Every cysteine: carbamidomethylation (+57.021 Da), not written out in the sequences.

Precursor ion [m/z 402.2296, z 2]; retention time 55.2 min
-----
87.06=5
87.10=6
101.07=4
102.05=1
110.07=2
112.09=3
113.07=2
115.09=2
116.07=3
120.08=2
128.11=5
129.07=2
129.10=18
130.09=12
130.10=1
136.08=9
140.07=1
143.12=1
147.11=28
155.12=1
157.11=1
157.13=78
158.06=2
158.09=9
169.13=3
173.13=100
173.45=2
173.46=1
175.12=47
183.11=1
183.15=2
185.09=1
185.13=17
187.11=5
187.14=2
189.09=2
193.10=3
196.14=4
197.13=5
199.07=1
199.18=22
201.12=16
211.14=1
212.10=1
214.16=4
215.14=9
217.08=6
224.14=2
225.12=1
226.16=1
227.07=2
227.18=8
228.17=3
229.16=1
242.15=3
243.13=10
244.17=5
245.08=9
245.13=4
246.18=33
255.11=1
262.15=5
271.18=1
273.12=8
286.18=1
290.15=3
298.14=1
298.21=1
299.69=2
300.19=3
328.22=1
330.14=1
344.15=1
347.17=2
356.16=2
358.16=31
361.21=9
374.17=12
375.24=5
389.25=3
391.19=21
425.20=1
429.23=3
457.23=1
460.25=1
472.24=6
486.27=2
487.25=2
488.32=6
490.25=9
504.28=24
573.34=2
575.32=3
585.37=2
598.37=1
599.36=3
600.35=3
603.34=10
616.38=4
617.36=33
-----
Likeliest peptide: SLIEDVK (0.95)
PTMs: none
Mass error: +1.3 ppm
Bonds covered: 5 of 6
Protein match: CRISPR-associated regulatory protein, DevR family (cst2, D5RD29)
Measured neutral mass: 802.445 Da
Order not shown by the fragments: S1-L2
Explained peaks:
- a2, 173.13
- y2, 246.18
- int. IED, 358.16
- y1, 147.11
- y1-H2O, 129.10
- b2, 201.12
- y1-NH3, 130.09
- y5, 603.34
- y4, 490.25
- y3, 361.21
- y4-H2O, 472.24
- y2-H2O, 228.17
- b2-H2O, 183.11
- imm(E), 102.05
- int. EDV, 344.15
- y2-NH3, 229.16
- int. IEDV, 457.23
Probably co-isolated: AILITDR, charge 2, m/z 401.25; its peaks: y1 175.12, b2 185.13, y2 290.15, b3 298.21, y3 391.19, y4 504.28, y5 617.36

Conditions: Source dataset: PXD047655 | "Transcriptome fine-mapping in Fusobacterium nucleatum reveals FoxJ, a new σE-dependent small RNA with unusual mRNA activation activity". Sampled organism(s): Fusobacterium nucleatum subsp. nucleatum ATCC 23726. Conditions of this sample: strain: ATCC 23726; material: cells; genome: NZ_CP028109.1. For digestion, trypsin was used. Setup: Orbitrap Fusion, HCD.